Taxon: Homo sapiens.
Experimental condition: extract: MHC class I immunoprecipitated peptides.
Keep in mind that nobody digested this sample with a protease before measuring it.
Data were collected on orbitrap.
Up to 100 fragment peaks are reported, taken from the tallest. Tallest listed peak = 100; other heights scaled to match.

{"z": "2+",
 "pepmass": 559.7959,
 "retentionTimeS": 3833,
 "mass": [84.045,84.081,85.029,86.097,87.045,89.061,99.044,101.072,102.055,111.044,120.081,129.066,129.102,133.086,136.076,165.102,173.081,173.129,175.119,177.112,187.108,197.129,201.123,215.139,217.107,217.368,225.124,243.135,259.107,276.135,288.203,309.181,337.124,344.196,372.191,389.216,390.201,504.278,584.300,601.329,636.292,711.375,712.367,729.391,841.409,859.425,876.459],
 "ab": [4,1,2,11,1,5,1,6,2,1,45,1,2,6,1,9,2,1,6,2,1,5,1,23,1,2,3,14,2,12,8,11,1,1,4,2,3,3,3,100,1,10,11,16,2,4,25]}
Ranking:
1. ELFQPSELR (prob. 99%)
Mods: none
Elemental formula: C50H79N13O16
Precursor mass error: +0.4 ppm
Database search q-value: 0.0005
Protein: Probable E3 ubiquitin-protein ligase HERC3 (HERC3, Q15034)
Location: 923-931
Taxon: Homo sapiens
Observed mass: 1117.577 Da
Fragment matches: 175.119 is y1 | 288.203 is y2 | 504.278 is y4 | 601.329 is y5 | 729.391 is y6 | 876.459 is y7 | 243.135 is b2 | 390.201 is b3 | 584.300 is y5-NH3 | 711.375 is y6-H2O | 712.367 is y6-NH3 | 859.425 is y7-NH3 | 225.124 is b2-H2O | 372.191 is b3-H2O | 102.055 is a1 | 215.139 is a2 | 276.135 is internal-FQ | 389.216 is internal-LFQ | 84.045 is Imm-E-H2O | 86.097 is Imm-L/I | 101.072 is Imm-Q | 120.081 is Imm-F